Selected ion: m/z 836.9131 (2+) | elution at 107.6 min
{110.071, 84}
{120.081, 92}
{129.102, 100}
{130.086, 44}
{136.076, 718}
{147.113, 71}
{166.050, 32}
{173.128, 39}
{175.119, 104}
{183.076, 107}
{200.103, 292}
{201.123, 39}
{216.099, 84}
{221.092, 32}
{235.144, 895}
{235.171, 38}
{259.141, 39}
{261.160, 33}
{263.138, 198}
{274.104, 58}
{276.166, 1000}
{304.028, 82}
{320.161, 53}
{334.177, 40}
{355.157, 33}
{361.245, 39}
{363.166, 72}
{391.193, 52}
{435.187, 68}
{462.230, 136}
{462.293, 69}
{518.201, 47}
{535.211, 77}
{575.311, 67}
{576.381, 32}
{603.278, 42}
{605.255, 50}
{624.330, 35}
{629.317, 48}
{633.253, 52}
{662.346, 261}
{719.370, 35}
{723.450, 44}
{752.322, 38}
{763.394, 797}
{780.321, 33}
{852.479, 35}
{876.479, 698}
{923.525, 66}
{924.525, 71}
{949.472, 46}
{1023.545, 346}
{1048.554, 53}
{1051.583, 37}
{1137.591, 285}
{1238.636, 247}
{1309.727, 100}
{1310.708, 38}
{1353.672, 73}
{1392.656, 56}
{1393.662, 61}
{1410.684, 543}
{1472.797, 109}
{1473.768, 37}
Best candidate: YVGDTNFITSIADTR (high, 99%)
Calculated monoisotopic mass: 1671.8104 Da; Precursor mass error: +0.7 ppm; Backbone bonds with an ion: 13 of 14
Peak annotations: y(2) at 276.166, a(2) at 235.144, y(7) at 763.394, Imm-Y at 136.076, y(8) at 876.479, y(13) at 1410.684, y(9) at 1023.545, y(10) at 1137.591, y(6) at 662.346, y(11) at 1238.636, b(2) at 263.138, y(4) at 462.230, y(1) at 175.119, Imm-F at 120.081, internal-TN at 216.099, y(12) at 1353.672, internal-TNF at 363.166, b(4) at 435.187, y(5) at 575.311, y(13)-NH3 at 1393.662, internal-GDT at 274.104, b(3) at 320.161, b(6)-NH3 at 633.253, y(3) at 391.193, internal-SI-CO at 173.128, internal-SI at 201.123, y(2)-NH3 at 259.141, internal-FI at 261.160, b(7)-NH3 at 780.321

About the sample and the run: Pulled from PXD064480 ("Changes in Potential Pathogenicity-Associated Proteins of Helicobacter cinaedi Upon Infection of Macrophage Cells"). Species sampled: Helicobacter cinaedi CCUG 18818 = ATCC BAA-847. The sample: strain: ATCC BAA-847. Enzyme used for proteolysis: trypsin. Data were collected on Q Exactive HF.